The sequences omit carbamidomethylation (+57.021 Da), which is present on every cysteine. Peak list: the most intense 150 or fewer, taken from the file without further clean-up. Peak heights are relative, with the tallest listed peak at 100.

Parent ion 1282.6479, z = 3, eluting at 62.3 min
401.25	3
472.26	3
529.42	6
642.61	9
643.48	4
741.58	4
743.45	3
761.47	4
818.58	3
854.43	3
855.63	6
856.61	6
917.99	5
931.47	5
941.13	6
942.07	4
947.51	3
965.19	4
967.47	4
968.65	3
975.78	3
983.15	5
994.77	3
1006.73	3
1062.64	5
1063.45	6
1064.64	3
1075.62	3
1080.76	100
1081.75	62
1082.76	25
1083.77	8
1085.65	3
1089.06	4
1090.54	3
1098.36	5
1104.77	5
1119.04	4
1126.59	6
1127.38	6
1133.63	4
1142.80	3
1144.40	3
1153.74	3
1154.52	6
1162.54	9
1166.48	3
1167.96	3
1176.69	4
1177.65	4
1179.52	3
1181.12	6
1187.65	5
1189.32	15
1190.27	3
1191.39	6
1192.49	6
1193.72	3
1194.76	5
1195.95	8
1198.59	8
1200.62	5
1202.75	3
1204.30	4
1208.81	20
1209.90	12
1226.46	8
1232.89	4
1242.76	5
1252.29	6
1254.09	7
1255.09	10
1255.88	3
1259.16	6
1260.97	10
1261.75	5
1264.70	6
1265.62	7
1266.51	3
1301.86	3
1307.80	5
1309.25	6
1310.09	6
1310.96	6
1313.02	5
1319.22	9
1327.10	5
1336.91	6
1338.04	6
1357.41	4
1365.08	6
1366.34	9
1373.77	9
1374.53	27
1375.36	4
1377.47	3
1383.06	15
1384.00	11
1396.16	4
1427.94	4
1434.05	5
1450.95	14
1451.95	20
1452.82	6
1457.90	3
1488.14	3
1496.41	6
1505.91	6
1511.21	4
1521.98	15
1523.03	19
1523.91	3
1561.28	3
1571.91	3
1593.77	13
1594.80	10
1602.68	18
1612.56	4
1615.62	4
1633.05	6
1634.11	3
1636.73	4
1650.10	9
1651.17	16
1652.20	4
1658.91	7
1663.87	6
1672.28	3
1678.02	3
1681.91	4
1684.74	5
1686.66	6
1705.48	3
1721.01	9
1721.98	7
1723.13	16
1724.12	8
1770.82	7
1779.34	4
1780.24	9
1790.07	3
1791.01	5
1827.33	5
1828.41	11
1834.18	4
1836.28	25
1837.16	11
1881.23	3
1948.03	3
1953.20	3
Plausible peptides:
1. EM[Oxidation]SDFTKNNILSQASQAMLAQANQQPQNVLQLLR (medium, 80%)
2. EMSDFTKNNILSQASQAM[Oxidation]LAQANQQPQNVLQLLR (very low, 20%)
Positional isomers that this scan does not fully resolve.
Protein: Flagellin (hag, A0A0C3LSR1); Residues: 240-273; Protein's organism: Bacillus subtilis; Observed mass: 3844.922 Da
Ions assigned, taking the likeliest candidate:
| m/z | ion |
|---|---|
| 529.42 | y4 |
| 642.61 | y5 |
| 643.48 | y5 isotope |
| 741.58 | y6 |
| 855.63 | y7 |
| 983.15 | y17++ |
| 1080.76 | y9 |
| 1081.75 | y9 isotope |
| 1198.59 | b22++ |
| 1208.81 | y10 |
| 1209.90 | y10 isotope |
| 1336.91 | y11 |
| 1338.04 | y11 isotope |
| 1450.95 | y12 |
| 1521.98 | y13 |
| 1593.77 | b29-H2O++ |
| 1602.68 | b29++ or y29-NH3++ |
| 1650.10 | y14 |
| 1721.01 | y15 |
| 1721.98 | y15 isotope |
| 1780.24 | b32++ |
| 1834.18 | y16 |
| 1836.28 | b33++ |

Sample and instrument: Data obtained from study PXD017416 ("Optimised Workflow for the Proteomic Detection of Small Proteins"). organism=Bacillus subtilis subsp. subtilis str. 168. Experimental condition: strain: 168 trp+; material: cells (intracellular proteins); extract: Arg-C digest; method: LTQ Orbitrap Elite, CID. These are CID spectra. The fragment scans are low resolution (about ±0.5 m/z).